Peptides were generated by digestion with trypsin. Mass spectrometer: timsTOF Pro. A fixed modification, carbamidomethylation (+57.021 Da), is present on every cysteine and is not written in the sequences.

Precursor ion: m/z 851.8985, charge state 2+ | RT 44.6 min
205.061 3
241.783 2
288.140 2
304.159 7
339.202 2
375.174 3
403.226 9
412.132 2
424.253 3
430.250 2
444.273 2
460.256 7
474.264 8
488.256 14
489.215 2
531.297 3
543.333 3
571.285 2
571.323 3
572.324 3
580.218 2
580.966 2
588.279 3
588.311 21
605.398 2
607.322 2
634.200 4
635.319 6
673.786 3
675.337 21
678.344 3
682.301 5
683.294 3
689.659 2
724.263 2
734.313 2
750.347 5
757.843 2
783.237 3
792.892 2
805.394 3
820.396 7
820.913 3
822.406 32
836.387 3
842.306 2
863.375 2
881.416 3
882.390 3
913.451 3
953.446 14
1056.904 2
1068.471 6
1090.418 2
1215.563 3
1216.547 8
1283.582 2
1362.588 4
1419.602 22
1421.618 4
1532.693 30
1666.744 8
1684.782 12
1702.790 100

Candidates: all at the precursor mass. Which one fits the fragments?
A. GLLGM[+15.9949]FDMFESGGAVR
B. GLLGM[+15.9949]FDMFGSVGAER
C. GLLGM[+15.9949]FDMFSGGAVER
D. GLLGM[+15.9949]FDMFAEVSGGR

Answer: C (GLLGM[+15.9949]FDMFSGGAVER).

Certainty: almost certain
Fragment matches: 205.061 (GM[+15.9949] internal); 304.159 (y_2); 403.226 (y_3); 424.253 (b_5-64); 460.256 (a_5); 474.264 (y_4); 488.256 (b_5); 531.297 (y_5); 571.285 (y_6-17); 571.323 (b_6-64); 588.311 (y_6); 607.322 (a_6); 635.319 (b_6); 675.337 (y_7); 750.347 (b_7); 757.843 (y_14-18^2+); 805.394 (y_8-17); 822.406 (y_8); 863.375 (b_8-18); 953.446 (y_9); 1068.471 (y_10); 1215.563 (y_11); 1362.588 (y_12); 1419.602 (y_13); 1532.693 (y_14); 1702.790 (p)